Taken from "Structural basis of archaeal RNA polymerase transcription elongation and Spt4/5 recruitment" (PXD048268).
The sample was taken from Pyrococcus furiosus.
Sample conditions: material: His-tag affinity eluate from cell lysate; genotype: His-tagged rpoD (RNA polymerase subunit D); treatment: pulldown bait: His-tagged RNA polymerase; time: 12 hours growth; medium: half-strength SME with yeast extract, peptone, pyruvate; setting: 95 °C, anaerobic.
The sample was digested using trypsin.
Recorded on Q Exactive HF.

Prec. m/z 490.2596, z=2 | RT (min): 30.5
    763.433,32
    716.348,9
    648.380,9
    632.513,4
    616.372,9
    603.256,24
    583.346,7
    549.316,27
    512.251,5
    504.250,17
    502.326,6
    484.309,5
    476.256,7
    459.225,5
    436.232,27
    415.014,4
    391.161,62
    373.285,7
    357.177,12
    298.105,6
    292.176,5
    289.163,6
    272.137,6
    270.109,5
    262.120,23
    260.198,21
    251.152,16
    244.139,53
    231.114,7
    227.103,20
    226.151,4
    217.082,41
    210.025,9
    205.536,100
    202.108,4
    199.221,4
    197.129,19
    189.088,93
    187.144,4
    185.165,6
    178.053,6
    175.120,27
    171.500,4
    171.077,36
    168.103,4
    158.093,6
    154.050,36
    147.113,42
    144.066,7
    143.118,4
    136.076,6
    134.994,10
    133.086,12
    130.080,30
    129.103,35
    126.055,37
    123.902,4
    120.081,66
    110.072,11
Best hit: SEFNEIIK [99%]
Modified residues: none
Chemical formula: C44H70N10O15
Calculated monoisotopic mass: 978.5022 Da
Precursor error: +2.5 ppm
Explained intensity: 40%
Backbone bonds with an ion: 6 of 7
Measured neutral mass: 978.505 Da
Stretches of unproven order: S1-E2
Annotation:
- 189.088: a2
- 120.081: Imm-F
- 391.161: internal EFN
- 147.113: y1
- 217.082: b2
- 129.103: y1-H2O
- 763.433: y6
- 260.198: y2
- 504.250: internal FNEI
- 357.177: internal NEI
- 616.372: y5
- 373.285: y3
- 502.326: y4
- 484.309: y4-H2O